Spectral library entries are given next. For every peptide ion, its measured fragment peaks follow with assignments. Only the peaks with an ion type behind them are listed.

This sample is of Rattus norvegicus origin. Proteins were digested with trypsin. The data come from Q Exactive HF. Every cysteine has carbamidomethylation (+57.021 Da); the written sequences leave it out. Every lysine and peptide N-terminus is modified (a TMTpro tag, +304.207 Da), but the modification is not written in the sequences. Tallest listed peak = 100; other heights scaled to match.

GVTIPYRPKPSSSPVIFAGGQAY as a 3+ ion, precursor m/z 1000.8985
2175.278 100 "b15"
2288.361 98 "b16"
2435.429 54 "b17"
2147.282 36 "a15"
2506.466 35 "b18"
2563.486 24 "b19"
1979.156 23 "b13"
2620.510 23 "b20"
2748.567 19 "b21"
2260.367 16 "a16"
2407.430 9 "a17"
675.436 8 "b4"
314.146 7 "AGGQ internal"
2720.573 7 "a21"
1961.141 6 "b13-H2O"
1951.160 6 "a13"
120.081 5 "immonium F"
182.081 5 "y1"
2819.605 5 "b22"
243.109 5 "GGQ internal"
2076.208 5 "b14"
186.087 5 "GQ internal"
562.352 4 "b3"
2058.199 4 "b14-H2O"
1621.006 4 "b9"
1091.653 4 "b7"
2157.250 3 "b15-H2O"
253.118 3 "y2"
136.076 3 "immonium Y"
1892.125 3 "b12"
461.304 3 "b2"
363.166 3 "y3-H2O"
305.214 2 "intact tag"
713.325 2 "y7"
2271.343 2 "b16-NH3"
1603.980 2 "b9-NH3"
257.124 2 "GQA internal"
115.050 2 "GG internal"
362.236 2 "b1"
219.113 1 "FA internal"
1805.093 1 "b11"
200.103 1 "QA internal"
647.441 1 "a4"
2478.471 1 "a18"
How sure: 99%